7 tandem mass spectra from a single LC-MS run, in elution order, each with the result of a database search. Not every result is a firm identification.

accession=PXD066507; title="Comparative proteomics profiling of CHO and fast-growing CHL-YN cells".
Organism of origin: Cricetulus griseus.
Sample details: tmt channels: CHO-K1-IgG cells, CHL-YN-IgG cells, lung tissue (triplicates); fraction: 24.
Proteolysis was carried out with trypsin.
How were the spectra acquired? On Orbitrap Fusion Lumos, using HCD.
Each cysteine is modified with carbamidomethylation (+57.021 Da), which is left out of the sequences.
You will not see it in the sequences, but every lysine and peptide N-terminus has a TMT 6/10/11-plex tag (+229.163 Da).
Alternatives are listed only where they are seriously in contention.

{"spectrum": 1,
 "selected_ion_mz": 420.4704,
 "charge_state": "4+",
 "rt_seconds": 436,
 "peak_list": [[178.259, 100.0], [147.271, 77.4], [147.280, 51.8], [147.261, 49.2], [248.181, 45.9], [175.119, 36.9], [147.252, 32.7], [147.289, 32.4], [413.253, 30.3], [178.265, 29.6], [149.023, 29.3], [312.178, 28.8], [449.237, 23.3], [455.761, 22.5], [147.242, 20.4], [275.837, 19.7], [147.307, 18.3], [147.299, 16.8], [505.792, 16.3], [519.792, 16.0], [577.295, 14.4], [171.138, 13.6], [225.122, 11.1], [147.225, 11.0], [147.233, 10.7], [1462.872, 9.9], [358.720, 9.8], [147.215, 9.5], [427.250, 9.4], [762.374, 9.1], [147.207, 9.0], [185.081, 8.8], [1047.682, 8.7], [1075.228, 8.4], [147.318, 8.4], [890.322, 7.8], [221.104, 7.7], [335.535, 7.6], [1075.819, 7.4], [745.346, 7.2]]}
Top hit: no reliable match
Neutral mass: 1677.852 Da

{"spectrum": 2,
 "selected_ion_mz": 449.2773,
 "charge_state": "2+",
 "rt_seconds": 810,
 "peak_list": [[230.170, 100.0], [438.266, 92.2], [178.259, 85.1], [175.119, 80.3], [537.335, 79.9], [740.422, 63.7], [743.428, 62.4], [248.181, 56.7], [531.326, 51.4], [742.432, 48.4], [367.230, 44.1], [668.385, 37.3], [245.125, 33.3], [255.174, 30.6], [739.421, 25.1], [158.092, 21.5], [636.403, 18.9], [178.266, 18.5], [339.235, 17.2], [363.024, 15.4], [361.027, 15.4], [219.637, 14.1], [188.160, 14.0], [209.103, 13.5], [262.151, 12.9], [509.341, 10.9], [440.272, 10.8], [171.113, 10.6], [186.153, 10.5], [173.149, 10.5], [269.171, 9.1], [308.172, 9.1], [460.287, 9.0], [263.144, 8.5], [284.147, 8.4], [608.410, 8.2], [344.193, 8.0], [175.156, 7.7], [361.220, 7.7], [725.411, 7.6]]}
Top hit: unassigned
Neutral mass: 896.540 Da

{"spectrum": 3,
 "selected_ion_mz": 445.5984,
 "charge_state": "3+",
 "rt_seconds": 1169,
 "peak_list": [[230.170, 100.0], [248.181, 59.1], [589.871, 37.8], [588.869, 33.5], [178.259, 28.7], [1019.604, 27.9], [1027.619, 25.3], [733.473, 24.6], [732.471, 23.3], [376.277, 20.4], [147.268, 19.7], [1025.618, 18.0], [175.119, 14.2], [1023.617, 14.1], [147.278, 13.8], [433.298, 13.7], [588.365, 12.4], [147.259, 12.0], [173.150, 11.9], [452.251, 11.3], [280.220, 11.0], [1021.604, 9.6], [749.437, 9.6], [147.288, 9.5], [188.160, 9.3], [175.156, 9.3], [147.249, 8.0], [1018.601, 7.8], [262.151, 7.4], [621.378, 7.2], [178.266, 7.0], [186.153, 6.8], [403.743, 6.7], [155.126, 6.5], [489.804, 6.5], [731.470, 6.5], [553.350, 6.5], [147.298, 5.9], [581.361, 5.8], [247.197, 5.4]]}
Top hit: none found
Neutral mass: 1333.773 Da

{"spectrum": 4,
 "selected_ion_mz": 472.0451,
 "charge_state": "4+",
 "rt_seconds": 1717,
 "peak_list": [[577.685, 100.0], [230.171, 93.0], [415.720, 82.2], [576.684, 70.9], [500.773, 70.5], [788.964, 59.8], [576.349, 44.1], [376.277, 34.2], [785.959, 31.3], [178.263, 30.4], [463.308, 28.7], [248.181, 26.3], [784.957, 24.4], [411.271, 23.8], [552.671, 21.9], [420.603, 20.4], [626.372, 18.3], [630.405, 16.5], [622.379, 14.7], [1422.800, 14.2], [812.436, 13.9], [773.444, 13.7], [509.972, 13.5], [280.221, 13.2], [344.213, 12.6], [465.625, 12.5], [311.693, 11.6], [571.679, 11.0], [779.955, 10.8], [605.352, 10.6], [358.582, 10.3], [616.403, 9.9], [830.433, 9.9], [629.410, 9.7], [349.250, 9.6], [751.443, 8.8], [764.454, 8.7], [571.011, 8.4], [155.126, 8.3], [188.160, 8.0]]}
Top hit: KKEGEYSK, 0.75; alternatively something unlisted, 0.25
Neutral mass: 1884.151 Da
Peak assignments: 230.171 is whole tag; 358.582 is b3+++; 376.277 is y1; 420.603 is b5+++; 463.308 is y2; 626.372 is y3; 630.405 is b5++; 812.436 is y5

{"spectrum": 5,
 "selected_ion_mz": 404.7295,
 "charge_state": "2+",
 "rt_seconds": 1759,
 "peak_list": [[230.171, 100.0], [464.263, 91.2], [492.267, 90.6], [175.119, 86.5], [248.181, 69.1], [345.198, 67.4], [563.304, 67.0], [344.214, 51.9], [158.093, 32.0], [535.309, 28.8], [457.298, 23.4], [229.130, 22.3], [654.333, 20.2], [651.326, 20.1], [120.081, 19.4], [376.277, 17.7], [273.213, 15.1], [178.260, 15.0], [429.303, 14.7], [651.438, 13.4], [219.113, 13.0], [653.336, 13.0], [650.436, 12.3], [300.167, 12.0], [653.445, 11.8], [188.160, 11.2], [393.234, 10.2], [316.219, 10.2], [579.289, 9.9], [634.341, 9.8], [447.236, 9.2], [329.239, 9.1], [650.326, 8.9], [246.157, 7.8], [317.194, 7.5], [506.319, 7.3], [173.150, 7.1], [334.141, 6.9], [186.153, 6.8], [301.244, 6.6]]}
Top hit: not identified
Neutral mass: 807.444 Da

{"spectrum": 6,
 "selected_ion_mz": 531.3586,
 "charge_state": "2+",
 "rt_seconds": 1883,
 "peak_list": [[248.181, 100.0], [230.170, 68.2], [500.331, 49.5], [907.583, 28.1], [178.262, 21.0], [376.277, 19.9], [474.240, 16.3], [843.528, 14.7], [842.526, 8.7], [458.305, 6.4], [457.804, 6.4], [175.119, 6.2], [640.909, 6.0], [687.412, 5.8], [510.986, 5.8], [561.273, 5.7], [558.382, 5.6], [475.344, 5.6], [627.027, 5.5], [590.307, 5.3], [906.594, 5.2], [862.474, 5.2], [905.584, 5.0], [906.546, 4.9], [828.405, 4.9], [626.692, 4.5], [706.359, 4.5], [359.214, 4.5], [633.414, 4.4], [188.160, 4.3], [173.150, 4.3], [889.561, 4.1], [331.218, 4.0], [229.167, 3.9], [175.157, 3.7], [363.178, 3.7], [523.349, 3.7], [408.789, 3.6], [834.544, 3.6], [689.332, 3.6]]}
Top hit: no reliable match
Neutral mass: 1060.703 Da

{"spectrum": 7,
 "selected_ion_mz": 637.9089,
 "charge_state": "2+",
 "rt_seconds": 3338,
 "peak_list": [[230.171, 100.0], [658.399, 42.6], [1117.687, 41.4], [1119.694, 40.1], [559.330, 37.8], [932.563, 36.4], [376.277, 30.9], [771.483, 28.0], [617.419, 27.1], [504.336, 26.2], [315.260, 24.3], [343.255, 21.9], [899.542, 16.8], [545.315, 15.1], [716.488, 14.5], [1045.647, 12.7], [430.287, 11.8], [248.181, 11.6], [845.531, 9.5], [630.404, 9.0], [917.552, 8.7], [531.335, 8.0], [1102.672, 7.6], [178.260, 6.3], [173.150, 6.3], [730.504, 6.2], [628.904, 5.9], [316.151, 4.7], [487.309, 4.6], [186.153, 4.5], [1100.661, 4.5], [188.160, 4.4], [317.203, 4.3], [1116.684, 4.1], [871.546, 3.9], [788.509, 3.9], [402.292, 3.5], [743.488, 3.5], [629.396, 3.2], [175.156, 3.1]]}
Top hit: ISEVLQK, 0.90
Bonds covered: 6 of 6 | From protein: Cytoskeleton-associated protein 4 isoform X2 (Ckap4, A0A9J7F639) | Taxon: Cricetulus griseus | Neutral mass: 1273.803 Da
Peak assignments: 230.171 is whole tag; 315.260 is a1; 316.151 is internal SEV; 343.255 is b1; 376.277 is y1; 402.292 is a2; 430.287 is b2; 487.309 is y2-NH3; 504.336 is y2; 531.335 is a3; 559.330 is b3; 617.419 is y3; 628.904 is p-H2O++; 629.396 is p-NH3++; 630.404 is a4; 658.399 is b4; 716.488 is y4; 743.488 is a5; 771.483 is b5; 845.531 is y5; 871.546 is a6; 899.542 is b6; 932.563 is y6